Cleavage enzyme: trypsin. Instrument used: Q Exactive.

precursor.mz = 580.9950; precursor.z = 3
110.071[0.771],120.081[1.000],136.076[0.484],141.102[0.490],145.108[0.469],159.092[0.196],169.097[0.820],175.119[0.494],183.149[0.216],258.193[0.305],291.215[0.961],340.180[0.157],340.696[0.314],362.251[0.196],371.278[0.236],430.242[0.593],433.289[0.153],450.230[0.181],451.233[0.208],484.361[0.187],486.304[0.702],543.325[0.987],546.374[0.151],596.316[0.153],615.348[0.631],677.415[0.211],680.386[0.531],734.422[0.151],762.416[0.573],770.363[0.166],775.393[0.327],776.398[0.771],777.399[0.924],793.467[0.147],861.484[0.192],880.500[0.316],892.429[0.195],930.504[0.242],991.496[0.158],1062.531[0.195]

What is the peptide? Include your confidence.
[iTRAQ4plex]-LLDEFVSLHGPTLR (99%)

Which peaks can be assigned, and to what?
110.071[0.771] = immonium H,120.081[1.000] = immonium F,136.076[0.484] = ?,141.102[0.490] = ?,145.108[0.469] = whole tag,159.092[0.196] = ?,169.097[0.820] = ?,175.119[0.494] = y1,183.149[0.216] = ?,258.193[0.305] = b1,291.215[0.961] = ?,340.180[0.157] = ?,340.696[0.314] = y6^2,362.251[0.196] = ?,371.278[0.236] = b2,430.242[0.593] = ?,433.289[0.153] = ?,450.230[0.181] = ?,451.233[0.208] = ?,484.361[0.187] = ?,486.304[0.702] = b3,543.325[0.987] = y5,546.374[0.151] = ?,596.316[0.153] = ?,615.348[0.631] = b4,677.415[0.211] = ?,680.386[0.531] = y6,734.422[0.151] = a5,762.416[0.573] = b5,770.363[0.166] = ?,775.393[0.327] = ?,776.398[0.771] = ?,777.399[0.924] = ?,793.467[0.147] = y7,861.484[0.192] = b6,880.500[0.316] = y8,892.429[0.195] = ?,930.504[0.242] = b7-18,991.496[0.158] = ?,1062.531[0.195] = ?